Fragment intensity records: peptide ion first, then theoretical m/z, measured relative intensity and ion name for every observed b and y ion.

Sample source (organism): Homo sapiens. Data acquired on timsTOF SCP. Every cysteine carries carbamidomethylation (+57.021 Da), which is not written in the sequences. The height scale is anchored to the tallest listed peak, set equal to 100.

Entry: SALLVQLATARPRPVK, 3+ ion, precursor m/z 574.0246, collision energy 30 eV
272.1605 [45] [b3] 343.2340 [31] [y3] 385.2445 [46] [b4]
462.7905 [33] [y8^2] 484.3130 [24] [b5] 498.3091 [42] [y9^2]
554.8511 [27] [y10^2] 596.3879 [17] [y5] 611.3693 [38] [b12^2]
618.8804 [76] [y11^2] 668.4146 [100] [y12^2] 724.9567 [53] [y13^2]
725.4556 [48] [b7] 781.4987 [35] [y14^2]

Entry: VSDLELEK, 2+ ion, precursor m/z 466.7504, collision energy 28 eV
276.1554 [98] [y2] 389.2395 [58] [y3] 415.2187 [77] [b4]
518.2820 [40] [y4] 544.2613 [55] [b5] 833.4251 [100] [y7]

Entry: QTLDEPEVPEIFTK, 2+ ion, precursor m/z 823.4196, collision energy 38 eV
343.1976 [76] [b3] 395.2289 [42] [y3] 458.2245 [96] [b4]
508.3130 [81] [y4] 587.2672 [79] [b5] 637.3555 [91] [y5]
734.4083 [54] [y6] 813.3625 [91] [b7] 833.4767 [8] [y7]
912.4309 [74] [b8] 1059.5721 [100] [y9] 1188.6146 [79] [y10]
1251.6104 [63] [b11] 1303.6416 [35] [y11]

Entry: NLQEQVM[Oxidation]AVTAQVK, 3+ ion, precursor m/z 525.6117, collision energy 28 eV
228.1343 [59] [b2] 356.1928 [67] [b3] 374.2398 [70] [y3]
432.2364 [72] [y8^2] 445.2769 [100] [y4] 485.2354 [50] [b4]
546.3246 [28] [y5] 613.2940 [49] [b5] 645.3930 [45] [y6]
716.4301 [60] [y7] 863.4655 [59] [y8]

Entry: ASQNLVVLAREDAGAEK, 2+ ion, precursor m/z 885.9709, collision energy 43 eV
401.1779 [48] [b4] 475.2511 [42] [y5] 514.2620 [100] [b5]
590.2780 [54] [y6] 613.3304 [19] [b6] 712.3988 [23] [b7]
875.4218 [19] [y8] 946.4589 [37] [y9] 1059.5430 [79] [y10]

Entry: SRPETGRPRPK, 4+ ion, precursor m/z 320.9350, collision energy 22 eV
244.1404 [44] [b2] 341.1932 [67] [b3] 355.7246 [100] [y6^2]
406.2485 [59] [y7^2] 470.7698 [54] [y8^2] 497.3195 [55] [y4]
519.2836 [12] [b9^2] 784.4060 [46] [b7] 881.4588 [28] [b8]